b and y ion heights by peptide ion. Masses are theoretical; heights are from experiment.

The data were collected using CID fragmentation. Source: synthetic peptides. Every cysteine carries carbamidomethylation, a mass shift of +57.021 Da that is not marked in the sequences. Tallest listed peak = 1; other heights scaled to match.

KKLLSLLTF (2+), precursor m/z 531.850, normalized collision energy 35
[166.086, 0.160] "y(1)"
[257.197, 0.030] "b(2)"
[267.134, 0.680] "y(2)"
[342.244, 0.010] "b(6)²⁺"
[370.281, 0.100] "b(3)"
[380.218, 0.070] "y(3)"
[398.786, 0.090] "b(7)²⁺"
[449.310, 0.770] "b(8)²⁺"
[483.365, 0.350] "b(4)"
[493.302, 0.040] "y(4)"
[570.397, 0.110] "b(5)"
[580.334, 0.070] "y(5)"
[683.481, 0.200] "b(6)"
[693.418, 0.050] "y(6)"
[796.565, 1.000] "b(7)"
[806.502, 0.030] "y(7)"
[897.613, 0.250] "b(8)"
[934.597, 0.090] "y(8)"

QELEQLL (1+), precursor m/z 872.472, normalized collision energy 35
[258.108, 0.020] "b(2)"
[371.193, 0.160] "b(3)"
[373.245, 0.030] "y(3)"
[500.235, 0.120] "b(4)"
[502.287, 0.030] "y(4)"
[615.371, 0.070] "y(5)"
[628.294, 0.270] "b(5)"
[741.378, 1.000] "b(6)"

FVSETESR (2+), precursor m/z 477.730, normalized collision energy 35
[246.624, 0.040] "y(4)²⁺"
[247.144, 0.290] "b(2)"
[262.151, 0.040] "y(2)"
[334.176, 0.020] "b(3)"
[354.662, 0.010] "y(6)²⁺"
[391.194, 0.030] "y(3)"
[404.196, 0.030] "y(7)²⁺"
[463.219, 0.050] "b(4)"
[492.241, 0.060] "y(4)"
[564.266, 0.010] "b(5)"
[621.284, 0.040] "y(5)"
[693.309, 0.020] "b(6)"
[708.316, 1.000] "y(6)"
[807.384, 0.030] "y(7)"

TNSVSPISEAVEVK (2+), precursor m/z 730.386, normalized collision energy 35
[216.098, 0.030] "b(2)"
[246.181, 0.020] "y(2)"
[303.130, 0.050] "b(3)"
[375.224, 0.060] "y(3)"
[402.198, 0.060] "b(4)"
[474.292, 0.040] "y(4)"
[486.274, 0.030] "y(9)²⁺"
[489.230, 0.070] "b(5)"
[529.790, 0.040] "y(10)²⁺"
[545.329, 0.040] "y(5)"
[622.840, 0.050] "y(12)²⁺"
[674.372, 0.030] "y(6)"
[679.862, 0.010] "y(13)²⁺"
[699.367, 0.030] "b(7)"
[761.404, 0.110] "y(7)"
[874.488, 0.010] "y(8)"
[915.442, 0.020] "b(9)"
[971.541, 0.780] "y(9)"
[986.479, 0.020] "b(10)"
[1058.573, 1.000] "y(10)"
[1085.547, 0.050] "b(11)"
[1157.641, 0.150] "y(11)"
[1214.590, 0.030] "b(12)"
[1244.673, 0.210] "y(12)"
[1313.658, 0.060] "b(13)"

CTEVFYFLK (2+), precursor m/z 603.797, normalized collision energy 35
[260.197, 0.083] "y(2)"
[262.086, 0.278] "b(2)"
[391.128, 0.306] "b(3)"
[407.265, 0.222] "y(3)"
[408.736, 0.028] "y(6)²⁺"
[473.258, 0.139] "y(7)²⁺"
[490.197, 0.278] "b(4)"
[523.781, 0.056] "y(8)²⁺"
[570.329, 0.389] "y(4)"
[637.265, 0.083] "b(5)"
[717.397, 0.972] "y(5)"
[800.328, 0.083] "b(6)"
[816.465, 0.611] "y(6)"
[945.508, 1.000] "y(7)"
[947.397, 0.111] "b(7)"
[1046.556, 0.083] "y(8)"
[1060.481, 0.111] "b(8)"

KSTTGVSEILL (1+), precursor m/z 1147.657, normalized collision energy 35
[574.345, 0.130] "y(5)"
[661.352, 0.040] "b(7)"
[790.394, 0.170] "b(8)"
[831.482, 0.020] "y(8)"
[903.478, 0.740] "b(9)"
[1016.562, 1.000] "b(10)"
[1019.562, 0.020] "y(10)"